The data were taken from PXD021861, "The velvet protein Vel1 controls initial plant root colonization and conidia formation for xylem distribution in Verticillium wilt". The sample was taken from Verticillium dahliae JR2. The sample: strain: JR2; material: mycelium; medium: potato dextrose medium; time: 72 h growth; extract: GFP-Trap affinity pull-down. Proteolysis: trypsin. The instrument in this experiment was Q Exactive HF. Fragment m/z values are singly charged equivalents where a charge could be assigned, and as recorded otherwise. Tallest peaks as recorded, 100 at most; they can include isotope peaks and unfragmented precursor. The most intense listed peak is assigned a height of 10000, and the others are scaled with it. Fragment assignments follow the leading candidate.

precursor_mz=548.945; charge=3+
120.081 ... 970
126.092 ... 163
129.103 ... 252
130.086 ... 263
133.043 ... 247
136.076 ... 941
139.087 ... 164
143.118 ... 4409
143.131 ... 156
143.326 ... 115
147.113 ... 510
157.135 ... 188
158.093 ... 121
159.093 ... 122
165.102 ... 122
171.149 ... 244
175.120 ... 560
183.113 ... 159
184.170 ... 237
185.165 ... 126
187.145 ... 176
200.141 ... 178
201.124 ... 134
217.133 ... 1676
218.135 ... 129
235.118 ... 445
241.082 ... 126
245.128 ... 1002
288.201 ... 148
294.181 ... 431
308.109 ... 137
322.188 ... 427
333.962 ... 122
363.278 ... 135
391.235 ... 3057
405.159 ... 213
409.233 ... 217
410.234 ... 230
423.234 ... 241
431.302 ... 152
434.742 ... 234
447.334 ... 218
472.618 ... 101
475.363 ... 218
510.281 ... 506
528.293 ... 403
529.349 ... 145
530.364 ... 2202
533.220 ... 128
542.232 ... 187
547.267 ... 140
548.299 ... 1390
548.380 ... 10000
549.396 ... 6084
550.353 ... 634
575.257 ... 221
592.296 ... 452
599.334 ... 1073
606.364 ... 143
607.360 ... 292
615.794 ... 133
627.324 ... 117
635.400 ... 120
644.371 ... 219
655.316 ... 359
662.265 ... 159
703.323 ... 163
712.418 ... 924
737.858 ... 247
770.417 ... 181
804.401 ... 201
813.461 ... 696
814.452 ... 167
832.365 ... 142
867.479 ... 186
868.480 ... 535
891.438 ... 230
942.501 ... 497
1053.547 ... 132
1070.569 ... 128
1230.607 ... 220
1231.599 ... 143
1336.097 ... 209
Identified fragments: y1 +K 147.113; y2 +F 294.181; y3 +P 391.235; y4 +H 528.293; y5 +A 599.334; y6 +L 712.418; y7 +T 813.461; y8 +E 942.501; y9 +Q 1070.569; y10 +C[+57.0215] 1230.607; y10^2 615.794; y12^2 +PF 737.858; b4 575.257; b5 +Q 703.323; b6 +E 832.365; y1-H2O 129.103; y1-NH3 130.086; y4-H2O 510.281; y9-NH3 1053.547; a1 143.118; a4 547.267; int(PF-CO) 217.133; int(HP) 235.118; int(PF) 245.128; int(FC[+57.0215]) 308.109; int(LAH) 322.188; int(PFC[+57.0215]) 405.159; int(TLAH) 423.234; int(PFC[+57.0215]Q) 533.220; int(PFC[+57.0215]QE) 662.265; imm(F) 120.081; imm(C(cam)) 133.043; int(PF-CO) iso1 218.135
Potential peptides:
1) [+57.0215]-LPFC[+57.0215]QETLAHPFK - 90%
PTMs: carbamidomethylation on the N-terminus and carbamidomethylation on C4 | Theoretical neutral mass: 1643.8130 Da | Matched intensity: 40% | Cleavages seen: 11 of 12 | From protein: CENP-V/GFA domain-containing protein (BJF96_g9300, A0A2J8DU20) | Neutral mass: 1643.813 Da | Order not fixed by the main ion series: P2-F3